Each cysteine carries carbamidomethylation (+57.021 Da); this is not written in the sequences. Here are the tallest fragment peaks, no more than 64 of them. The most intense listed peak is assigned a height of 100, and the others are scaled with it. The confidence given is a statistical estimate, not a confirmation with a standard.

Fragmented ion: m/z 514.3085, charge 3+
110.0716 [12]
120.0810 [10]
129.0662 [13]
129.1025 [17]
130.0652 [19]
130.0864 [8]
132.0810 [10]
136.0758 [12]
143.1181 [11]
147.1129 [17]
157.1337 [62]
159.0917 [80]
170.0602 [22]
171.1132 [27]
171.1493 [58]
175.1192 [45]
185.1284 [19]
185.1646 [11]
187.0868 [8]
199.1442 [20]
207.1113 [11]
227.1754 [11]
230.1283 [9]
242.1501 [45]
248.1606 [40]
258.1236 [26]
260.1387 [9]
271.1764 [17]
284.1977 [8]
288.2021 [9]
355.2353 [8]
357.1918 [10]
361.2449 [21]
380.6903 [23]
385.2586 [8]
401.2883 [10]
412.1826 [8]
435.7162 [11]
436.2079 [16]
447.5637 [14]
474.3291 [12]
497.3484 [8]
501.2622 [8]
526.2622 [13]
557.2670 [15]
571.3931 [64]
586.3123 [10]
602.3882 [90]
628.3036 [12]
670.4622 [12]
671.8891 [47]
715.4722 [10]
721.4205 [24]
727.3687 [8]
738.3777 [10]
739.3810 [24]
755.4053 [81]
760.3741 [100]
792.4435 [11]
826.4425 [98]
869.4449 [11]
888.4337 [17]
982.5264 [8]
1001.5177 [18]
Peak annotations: [(147.1129, "y1"), (248.1606, "y2"), (361.2449, "y3"), (474.3291, "y4"), (602.3882, "y6"), (715.4722, "y7"), (671.8891, "y13(2+)"), (721.4205, "y14(2+)"), (199.1442, "b2"), (755.4053, "b7"), (826.4425, "b8"), (129.1025, "y1-18"), (130.0864, "y1-17"), (738.3777, "b7-17"), (171.1493, "a2"), (242.1501, "internal AIG"), (355.2353, "internal IGAL")]
Best hit: VVIRDGDAIGALLTK 0.99
Molecular formula: C68H121N19O21
Calculated mass: 1539.8984 Da
Precursor error: +3.4 ppm
Share of listed intensity explained: 40%
Bonds covered: 9 of 14
Organism: Frankia alni
Neutral mass: 1539.904 Da
Order taken from the database: I3-D7, G10-A11
Probably mixed in: ALWAVLQPHTYSR (3+), giving y1 175.1192, b2 185.1284, y4 526.2622, y6 760.3741, y7 888.4337, y8 1001.5177

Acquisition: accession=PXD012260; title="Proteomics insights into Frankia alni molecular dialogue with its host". Sample from Frankia alni ACN14a. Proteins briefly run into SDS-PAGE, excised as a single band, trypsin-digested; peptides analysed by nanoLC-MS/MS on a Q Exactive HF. Conditions of this sample: strain: ACN14a. Digestion was done with trypsin.